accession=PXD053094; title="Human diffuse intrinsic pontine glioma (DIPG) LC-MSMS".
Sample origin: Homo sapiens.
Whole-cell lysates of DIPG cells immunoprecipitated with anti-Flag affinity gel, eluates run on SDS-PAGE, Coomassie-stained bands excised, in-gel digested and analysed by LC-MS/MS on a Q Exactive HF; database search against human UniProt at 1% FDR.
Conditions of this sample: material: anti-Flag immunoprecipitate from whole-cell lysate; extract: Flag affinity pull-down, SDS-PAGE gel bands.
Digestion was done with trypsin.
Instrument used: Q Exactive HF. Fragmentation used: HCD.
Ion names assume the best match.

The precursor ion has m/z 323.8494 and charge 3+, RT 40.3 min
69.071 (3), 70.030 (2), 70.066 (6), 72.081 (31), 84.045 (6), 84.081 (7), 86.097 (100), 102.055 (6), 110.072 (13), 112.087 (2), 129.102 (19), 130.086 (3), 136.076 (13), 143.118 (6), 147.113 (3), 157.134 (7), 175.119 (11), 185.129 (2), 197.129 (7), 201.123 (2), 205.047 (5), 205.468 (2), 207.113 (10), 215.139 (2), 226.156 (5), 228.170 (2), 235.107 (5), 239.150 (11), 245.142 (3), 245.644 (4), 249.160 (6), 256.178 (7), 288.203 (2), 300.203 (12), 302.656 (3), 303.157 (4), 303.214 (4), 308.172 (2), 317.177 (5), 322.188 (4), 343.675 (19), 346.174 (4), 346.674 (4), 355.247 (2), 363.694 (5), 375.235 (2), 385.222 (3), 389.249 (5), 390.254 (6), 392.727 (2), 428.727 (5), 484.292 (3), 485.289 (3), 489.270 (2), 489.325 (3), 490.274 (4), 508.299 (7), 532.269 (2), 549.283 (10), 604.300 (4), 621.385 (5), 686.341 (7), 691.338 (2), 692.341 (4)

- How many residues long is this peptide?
  The peptide has 8 residues.

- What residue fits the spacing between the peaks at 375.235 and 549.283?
  They sit 174.048 apart, and that matches cysteine (C) with propionamide (residue mass 174.046).

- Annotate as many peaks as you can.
  175.119 is y1 +R, 375.235 is y3 +TV, 549.283 is y4 +C[Propionamide], 686.341 is y5 +H, 343.675 is y5++, 428.727 is y7++ +AV, 185.129 is b2 +IA, 256.178 is y2-H2O, 157.134 is a2, 201.123 is internal TV, 308.172 is internal AVH, 72.081 is imm. V, 86.097 is imm. L/I, 110.072 is imm. H, 112.087 is imm. R-NH3

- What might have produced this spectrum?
  IAVHC[Propionamide]TVR
Match confidence: 90%
Next best: none close

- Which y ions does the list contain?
  y1, y3, y4, y5 and y7.